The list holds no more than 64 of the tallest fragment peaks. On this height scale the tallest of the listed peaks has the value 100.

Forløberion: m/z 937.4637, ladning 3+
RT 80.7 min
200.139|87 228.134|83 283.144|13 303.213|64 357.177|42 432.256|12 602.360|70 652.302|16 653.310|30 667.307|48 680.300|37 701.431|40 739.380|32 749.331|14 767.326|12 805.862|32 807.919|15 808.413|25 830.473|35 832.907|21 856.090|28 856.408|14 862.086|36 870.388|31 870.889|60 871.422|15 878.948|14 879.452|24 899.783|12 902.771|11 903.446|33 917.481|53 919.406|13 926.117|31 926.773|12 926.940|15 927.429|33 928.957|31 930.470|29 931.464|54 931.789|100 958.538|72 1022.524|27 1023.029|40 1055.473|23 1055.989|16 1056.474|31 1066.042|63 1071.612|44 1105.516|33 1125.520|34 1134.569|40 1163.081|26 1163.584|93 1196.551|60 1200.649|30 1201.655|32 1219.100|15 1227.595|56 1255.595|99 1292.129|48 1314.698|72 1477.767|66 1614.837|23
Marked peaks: 303.21 y2, 432.26 y3, 602.36 y5, 701.43 y6, 830.47 y7, 958.54 y8, 1071.61 y9, 1200.65 y10, 1314.70 y11, 1477.77 y12, 739.38 y12(2+), 1614.84 y13, 807.92 y13(2+), 878.95 y15(2+), 1022.52 y18(2+), 1066.04 y19(2+), 1134.57 y20(2+), 1163.08 y21(2+), 1227.60 y22(2+), 1292.13 y23(2+), 228.13 b2, 357.18 b3, 680.30 b6, 767.33 b7, 1125.52 b11, 1196.55 b12, 667.31 b13(2+), 805.86 b15(2+), 870.39 b16(2+), 926.94 b17(2+), 1055.47 b19(2+), 1219.10 y22-17(2+), 749.33 b7-18, 200.14 a2, 652.30 a6, 931.46 precursor-18(3+), 931.79 precursor-17(3+), 808.41 y13(2+) M+1, 870.89 b16(2+) M+1, 879.45 y15(2+) M+1, 1023.03 y18(2+) M+1, 1201.66 y10 M+1
Putative IDs:
  NLEEGHSSTVAAHYNELQEVGLEKR, probability 0.99
Modified residues: none
Theoretical neutral mass: 2809.3631 Da
Share of listed intensity explained: 72%
Precursor neutral mass: 2809.369 Da
Order not fixed by the main ion series: N1-L2, S8-V10, G21-L22, K24-R25

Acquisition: Sample origin: Homo sapiens. Conditions of this sample: strain: LoVo. Peptides were generated by digestion with trypsin. Peptides were fragmented with HCD.